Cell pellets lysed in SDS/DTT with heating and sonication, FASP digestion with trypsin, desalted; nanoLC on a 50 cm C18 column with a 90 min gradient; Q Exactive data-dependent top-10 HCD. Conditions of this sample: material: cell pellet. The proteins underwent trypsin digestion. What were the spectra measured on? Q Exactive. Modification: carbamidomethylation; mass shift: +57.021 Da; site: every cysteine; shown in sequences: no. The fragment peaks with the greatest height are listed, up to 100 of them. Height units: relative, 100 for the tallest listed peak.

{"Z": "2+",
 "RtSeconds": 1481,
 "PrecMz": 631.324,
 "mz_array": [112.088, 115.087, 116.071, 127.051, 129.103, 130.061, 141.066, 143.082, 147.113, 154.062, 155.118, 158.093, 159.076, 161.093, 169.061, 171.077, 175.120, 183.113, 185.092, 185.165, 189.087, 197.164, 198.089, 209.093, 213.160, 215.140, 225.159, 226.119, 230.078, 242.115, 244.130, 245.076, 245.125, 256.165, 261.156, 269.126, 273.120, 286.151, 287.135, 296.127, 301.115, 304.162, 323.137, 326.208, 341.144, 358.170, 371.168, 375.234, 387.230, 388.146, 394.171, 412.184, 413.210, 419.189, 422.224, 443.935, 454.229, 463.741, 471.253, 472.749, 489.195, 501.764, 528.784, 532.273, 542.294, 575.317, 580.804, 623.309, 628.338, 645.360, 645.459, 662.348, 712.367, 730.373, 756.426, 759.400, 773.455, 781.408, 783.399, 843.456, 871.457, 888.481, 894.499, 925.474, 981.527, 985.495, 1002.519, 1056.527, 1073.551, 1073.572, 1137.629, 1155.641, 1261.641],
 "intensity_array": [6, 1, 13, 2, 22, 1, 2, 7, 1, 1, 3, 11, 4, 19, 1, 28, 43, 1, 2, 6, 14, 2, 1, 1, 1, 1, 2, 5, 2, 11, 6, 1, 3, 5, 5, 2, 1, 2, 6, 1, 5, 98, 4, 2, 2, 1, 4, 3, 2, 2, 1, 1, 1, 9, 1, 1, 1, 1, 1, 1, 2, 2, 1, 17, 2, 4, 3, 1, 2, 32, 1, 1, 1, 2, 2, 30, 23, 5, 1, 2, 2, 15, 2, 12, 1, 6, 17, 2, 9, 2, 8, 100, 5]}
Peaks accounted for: 304.162 y2 | 175.120 y1 | 645.360 y5 | 171.077 b2-18 | 773.455 y6 | 161.093 a2 | 532.273 y4 | 1002.519 y8 | 888.481 y7 | 189.087 b2 | 158.093 y1-17 | 242.115 b3-18 | 1073.551 y9 | 419.189 y3 | 244.130 int(DK) | 985.495 y8-17 | 287.135 y2-17 | 112.088 R-17 immonium | 1261.641 prec | 301.115 int(AND) | 159.076 int(SA) | 580.804 y10(2+) | 501.764 y8(2+) | 141.066 int(SA-18) | 230.078 int(ND) | 1056.527 y9-17 | 388.146 int(SAND) | 387.230 y6(2+) | 628.338 y5-17 | 756.426 y6-17 | 871.457 y7-17 | 730.373 b7 | 286.151 y2-18 | 843.456 b8 | 489.195 b5 | 358.170 int(NDK) | 712.367 b7-18 | 273.120 int(SAN) | 245.076 int(DE)
Potential peptides:
1. TSANDKLLDER (99%)
Mods: none
Molecular formula: C51H88N16O21
Intensity explained: 59%
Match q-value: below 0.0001
Neutral mass: 1260.633 Da
Residues whose order the peaks leave open: none